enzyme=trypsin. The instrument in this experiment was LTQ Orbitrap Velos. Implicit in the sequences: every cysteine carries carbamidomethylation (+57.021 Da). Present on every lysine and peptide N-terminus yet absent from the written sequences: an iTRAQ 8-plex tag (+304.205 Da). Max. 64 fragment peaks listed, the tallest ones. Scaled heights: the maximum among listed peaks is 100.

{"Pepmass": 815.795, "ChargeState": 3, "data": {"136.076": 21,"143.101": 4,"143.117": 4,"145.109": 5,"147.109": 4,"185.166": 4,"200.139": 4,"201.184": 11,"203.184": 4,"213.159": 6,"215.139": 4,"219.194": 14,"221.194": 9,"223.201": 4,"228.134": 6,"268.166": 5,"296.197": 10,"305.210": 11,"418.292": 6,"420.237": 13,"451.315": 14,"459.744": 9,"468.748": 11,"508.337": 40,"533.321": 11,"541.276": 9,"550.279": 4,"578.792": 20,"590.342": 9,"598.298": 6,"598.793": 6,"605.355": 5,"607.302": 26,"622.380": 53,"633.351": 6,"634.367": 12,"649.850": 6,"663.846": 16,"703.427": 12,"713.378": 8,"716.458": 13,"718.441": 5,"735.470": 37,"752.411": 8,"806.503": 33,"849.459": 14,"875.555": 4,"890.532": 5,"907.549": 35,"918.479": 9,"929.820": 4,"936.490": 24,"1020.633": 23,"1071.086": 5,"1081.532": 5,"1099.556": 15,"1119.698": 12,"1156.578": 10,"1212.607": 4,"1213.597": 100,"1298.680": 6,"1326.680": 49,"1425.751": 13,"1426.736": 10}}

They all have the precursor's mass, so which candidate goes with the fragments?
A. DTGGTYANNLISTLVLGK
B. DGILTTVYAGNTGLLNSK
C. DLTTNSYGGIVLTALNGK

DLTTNSYGGIVLTALNGK, labeled C. Matched ions (b and y): 3 for A, 4 for B and 18 for C.

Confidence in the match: 99%
Explained peaks:
y1	451.315
y2	508.337
y3	622.380
y4	735.470
y5	806.503
y6	907.549
y7	1020.633
y8	1119.698
b1	420.237
b2	533.321
b3	634.367
b5	849.459
b6	936.490
b7	1099.556
b8	1156.578
b9	1213.597
b10	1326.680
b11	1425.751
y3-NH3	605.355
y4-NH3	718.441
y6-NH3	890.532
b6-H2O	918.479
b7-H2O	1081.532
a10	1298.680
int. IV-CO	185.166
int. LN-CO	200.139
int. IV	213.159
int. LT	215.139
int. LN	228.134
immonium Y	136.076
tag ion	305.210